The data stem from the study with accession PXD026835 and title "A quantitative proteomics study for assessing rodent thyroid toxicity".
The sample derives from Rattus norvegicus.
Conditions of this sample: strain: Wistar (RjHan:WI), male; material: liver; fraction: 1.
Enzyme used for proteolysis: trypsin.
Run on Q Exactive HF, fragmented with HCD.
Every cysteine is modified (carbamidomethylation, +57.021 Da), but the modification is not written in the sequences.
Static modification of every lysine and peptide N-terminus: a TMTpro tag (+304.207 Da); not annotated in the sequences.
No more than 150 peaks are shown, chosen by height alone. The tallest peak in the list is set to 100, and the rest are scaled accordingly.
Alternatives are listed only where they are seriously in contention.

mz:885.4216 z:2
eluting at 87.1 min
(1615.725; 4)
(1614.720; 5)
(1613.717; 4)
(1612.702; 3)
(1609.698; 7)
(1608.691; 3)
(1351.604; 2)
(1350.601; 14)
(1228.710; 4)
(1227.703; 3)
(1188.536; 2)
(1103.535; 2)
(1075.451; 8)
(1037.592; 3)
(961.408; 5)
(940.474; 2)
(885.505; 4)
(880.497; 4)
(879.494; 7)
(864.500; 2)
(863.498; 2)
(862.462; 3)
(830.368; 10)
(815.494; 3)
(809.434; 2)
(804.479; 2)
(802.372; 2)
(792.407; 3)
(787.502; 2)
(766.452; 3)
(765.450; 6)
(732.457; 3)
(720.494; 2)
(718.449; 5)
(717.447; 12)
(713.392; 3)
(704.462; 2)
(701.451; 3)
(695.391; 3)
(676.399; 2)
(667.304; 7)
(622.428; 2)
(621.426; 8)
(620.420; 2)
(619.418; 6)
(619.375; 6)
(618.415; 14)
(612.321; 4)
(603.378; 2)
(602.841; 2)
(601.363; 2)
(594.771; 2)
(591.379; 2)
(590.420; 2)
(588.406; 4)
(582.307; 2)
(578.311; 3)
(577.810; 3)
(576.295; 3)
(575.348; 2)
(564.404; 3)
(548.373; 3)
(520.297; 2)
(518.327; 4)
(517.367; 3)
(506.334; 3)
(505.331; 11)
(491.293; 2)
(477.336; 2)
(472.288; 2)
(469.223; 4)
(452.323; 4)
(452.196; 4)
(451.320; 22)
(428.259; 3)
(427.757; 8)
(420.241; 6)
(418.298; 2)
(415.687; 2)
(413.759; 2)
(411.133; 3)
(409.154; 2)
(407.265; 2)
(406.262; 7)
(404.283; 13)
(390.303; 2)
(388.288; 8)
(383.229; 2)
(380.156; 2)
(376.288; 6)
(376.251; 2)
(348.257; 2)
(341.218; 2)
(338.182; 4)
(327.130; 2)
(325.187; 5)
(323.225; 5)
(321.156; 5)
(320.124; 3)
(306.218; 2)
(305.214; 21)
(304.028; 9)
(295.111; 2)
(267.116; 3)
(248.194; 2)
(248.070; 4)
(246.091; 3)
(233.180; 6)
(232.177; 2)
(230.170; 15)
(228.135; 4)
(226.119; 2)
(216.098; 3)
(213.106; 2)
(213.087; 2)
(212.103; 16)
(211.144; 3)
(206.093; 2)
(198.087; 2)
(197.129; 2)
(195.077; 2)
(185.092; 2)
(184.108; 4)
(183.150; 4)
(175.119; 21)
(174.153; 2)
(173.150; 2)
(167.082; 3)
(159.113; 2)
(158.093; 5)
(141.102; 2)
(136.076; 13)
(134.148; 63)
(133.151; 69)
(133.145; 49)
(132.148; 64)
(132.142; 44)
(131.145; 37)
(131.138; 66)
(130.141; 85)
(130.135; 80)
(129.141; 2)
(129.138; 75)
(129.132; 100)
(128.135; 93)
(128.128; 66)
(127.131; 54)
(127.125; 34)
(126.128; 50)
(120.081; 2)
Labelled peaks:
mz,ion
126.128,tag reporter
127.125,tag reporter
127.131,tag reporter
128.128,tag reporter
128.135,tag reporter
129.132,tag reporter
129.138,tag reporter
129.141,tag reporter
130.135,tag reporter
130.141,tag reporter
131.138,tag reporter
131.145,tag reporter
132.142,tag reporter
132.148,tag reporter
133.145,tag reporter
133.151,tag reporter
134.148,tag reporter
136.076,Imm-Y
158.093,y1-NH3+
175.119,y1+
305.214,tag ion
306.218,tag ion isotope
321.156,y2-NH3+
338.182,y2+
341.218,int. NII
409.154,int. YMN
411.133,int. SCY
420.241,b1+
452.196,y3-NH3+
469.223,y3+
582.307,y4+
667.304,b3+
695.391,y5+
792.407,y6-NH3+
802.372,a4+
809.434,y6+
830.368,b4+
940.474,y7+
961.408,b5+
1075.451,b6+
1103.535,y8+
1188.536,b7+
1350.601,y10+
1351.604,y10+ isotope
Sequence: DSCYMNIIMYR, near certain, 99%
Precursor error: +0.9 ppm
Intensity explained: 74%
Source protein: L-gulonolactone oxidase (Gulo, P10867)
Observed mass: 1768.829 Da
Residues the ladder does not order: S2-C3